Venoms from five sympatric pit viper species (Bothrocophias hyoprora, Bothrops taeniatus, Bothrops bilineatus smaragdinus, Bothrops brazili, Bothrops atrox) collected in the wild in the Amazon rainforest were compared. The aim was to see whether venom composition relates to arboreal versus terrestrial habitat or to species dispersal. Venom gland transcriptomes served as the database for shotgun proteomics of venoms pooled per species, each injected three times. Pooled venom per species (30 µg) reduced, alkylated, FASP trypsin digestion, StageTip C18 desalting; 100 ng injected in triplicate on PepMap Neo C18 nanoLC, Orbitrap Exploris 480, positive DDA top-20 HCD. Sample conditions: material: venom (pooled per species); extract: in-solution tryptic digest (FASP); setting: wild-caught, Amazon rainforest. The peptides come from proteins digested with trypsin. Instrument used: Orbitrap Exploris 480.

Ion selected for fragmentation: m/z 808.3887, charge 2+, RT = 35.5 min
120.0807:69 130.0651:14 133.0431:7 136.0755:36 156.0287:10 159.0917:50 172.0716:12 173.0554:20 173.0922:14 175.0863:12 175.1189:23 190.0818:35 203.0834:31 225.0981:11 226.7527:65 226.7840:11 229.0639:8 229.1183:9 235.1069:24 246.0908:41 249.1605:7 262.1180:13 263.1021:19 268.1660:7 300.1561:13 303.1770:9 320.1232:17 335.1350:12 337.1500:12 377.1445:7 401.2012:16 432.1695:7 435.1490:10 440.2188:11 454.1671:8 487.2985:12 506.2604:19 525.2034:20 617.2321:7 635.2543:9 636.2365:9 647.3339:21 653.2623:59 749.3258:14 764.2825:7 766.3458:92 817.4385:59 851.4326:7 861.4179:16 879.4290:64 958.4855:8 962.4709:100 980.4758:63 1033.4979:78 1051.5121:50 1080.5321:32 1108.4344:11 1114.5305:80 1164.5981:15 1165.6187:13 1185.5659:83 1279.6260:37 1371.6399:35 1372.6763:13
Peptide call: SHDNAQLLTAIDFNG (99%)
PTMs: none | Formula: C69H106N20O25 | Mass error: -0.6 ppm | Intensity explained: 56% | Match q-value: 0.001 | Specificity: one end was not made by the enzyme
Assigned peaks: 190.0818 y2; 337.1500 y3; 225.0981 b2; 454.1671 b4; 525.2034 b5; 653.2623 b6; 766.3458 b7; 879.4290 b8; 440.2188 b8 2+; 980.4758 b9; 1051.5121 b10; 1164.5981 b11; 1279.6260 b12; 172.0716 y2-H2O; 173.0554 y2-NH3; 320.1232 y3-NH3; 435.1490 y4-NH3; 635.2543 b6-H2O; 636.2365 b6-NH3; 749.3258 b7-NH3; 861.4179 b8-H2O; 962.4709 b9-H2O; 1033.4979 b10-H2O; 851.4326 a8; 173.0922 internal-TA; 229.1183 internal-ID; 235.1069 internal-DF-CO; 262.1180 internal-FN; 263.1021 internal-DF; 300.1561 internal-AID; 377.1445 internal-DFN; 401.2012 internal-TAID; 120.0807 F immonium